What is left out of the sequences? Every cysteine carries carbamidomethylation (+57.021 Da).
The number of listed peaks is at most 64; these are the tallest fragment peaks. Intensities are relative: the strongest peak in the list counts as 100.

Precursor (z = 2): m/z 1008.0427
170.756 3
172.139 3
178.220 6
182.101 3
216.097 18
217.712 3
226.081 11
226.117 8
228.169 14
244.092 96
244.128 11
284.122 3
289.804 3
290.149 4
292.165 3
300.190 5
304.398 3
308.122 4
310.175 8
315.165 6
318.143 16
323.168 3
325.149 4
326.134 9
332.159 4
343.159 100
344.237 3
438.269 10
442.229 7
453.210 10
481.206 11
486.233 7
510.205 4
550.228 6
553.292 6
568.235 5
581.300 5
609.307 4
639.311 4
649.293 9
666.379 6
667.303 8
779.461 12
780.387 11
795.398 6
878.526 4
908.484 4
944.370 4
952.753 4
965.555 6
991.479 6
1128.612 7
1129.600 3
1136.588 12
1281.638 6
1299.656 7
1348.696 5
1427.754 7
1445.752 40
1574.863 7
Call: NEVVKPGYYSVLLDKYK, probability 0.99
Mods: none; Formula: C95H147N21O27; Theoretical neutral mass: 2014.0775 Da; Error: -3.3 ppm; Intensity explained: 72%; Source protein: Glycoside hydrolase family 2 (Fjoh_2714, A5FGD3); Position in protein: 134-150; Protein's organism: Flavobacterium johnsoniae
Peak labels: {"b(3)": 343.159, "b(2)": 244.092, "y(12)": 1445.752, "a(2)": 216.097, "internal PGY": 318.143, "internal VK": 228.169, "y(6)": 779.461, "internal PGYY": 481.206, "internal DK": 244.128, "b(2)-H2O": 226.081, "y(3)": 438.269, "b(3)-NH3": 326.134, "y(2)": 310.175, "internal PGYYSV": 667.303, "y(12)-H2O": 1427.754, "b(4)": 442.229, "y(9)": 1128.612, "a(3)": 315.165, "y(4)": 553.292, "y(8)": 965.555, "y(5)": 666.379, "internal PGYYS": 568.235, "y(11)": 1348.696, "internal SVL": 300.190, "b(3)-H2O": 325.149, "y(7)": 878.526, "y(2)-H2O": 292.165}

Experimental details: Derived from Flavobacterium johnsoniae UW101. Sample details: strain: UW101; material: soluble fraction; extract: SDS-PAGE gel bands, trypsin digest. The protease used was trypsin. The instrument in this experiment was Orbitrap Fusion Lumos.